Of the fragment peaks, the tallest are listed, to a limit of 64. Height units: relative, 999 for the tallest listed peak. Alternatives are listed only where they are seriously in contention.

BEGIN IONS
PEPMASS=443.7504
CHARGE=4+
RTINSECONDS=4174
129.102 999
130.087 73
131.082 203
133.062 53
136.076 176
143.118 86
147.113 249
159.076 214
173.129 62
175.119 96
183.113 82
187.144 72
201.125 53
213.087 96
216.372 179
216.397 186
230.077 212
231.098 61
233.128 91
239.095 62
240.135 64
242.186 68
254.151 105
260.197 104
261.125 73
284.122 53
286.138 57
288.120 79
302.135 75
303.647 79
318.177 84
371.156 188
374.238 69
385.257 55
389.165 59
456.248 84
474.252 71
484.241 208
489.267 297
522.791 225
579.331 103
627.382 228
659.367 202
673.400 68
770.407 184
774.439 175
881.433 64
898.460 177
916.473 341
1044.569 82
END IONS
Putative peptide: ISAETIIKEQGLDNLK
Confidence: near certain, 99%
Elemental formula: C77H134N20O27 | Calculated monoisotopic mass: 1770.9727 Da | Error: -0.1 ppm | Explained intensity: 58% | Backbone bonds with an ion: 9 of 15 | Observed mass: 1770.972 Da
Annotated peaks: 147.113 = y1; 260.197 = y2; 374.238 = y3; 489.267 = y4; 659.367 = y6; 916.473 = y8; 1044.569 = y9; 522.791 = y9++; 579.331 = y10++; 201.125 = b2; 129.102 = y1-H2O; 130.087 = y1-NH3; 242.186 = y2-H2O; 770.407 = y7-NH3; 898.460 = y8-H2O; 183.113 = b2-H2O; 254.151 = b3-H2O; 484.241 = b5-H2O; 173.129 = a2; 284.122 = AET-H2O internal; 286.138 = GLD internal; 288.120 = SAE internal; 302.135 = AET internal; 389.165 = SAET internal; 456.248 = LDNL internal

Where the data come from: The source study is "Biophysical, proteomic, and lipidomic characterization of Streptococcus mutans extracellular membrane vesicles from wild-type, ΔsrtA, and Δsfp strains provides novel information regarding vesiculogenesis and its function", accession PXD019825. Sample source (organism): Streptococcus mutans serotype C. Sample conditions: material: cytoplasmic membrane; medium: Terleckyj defined medium; genotype: srtA deletion. Enzyme used for proteolysis: trypsin. Instrument: Q Exactive HF.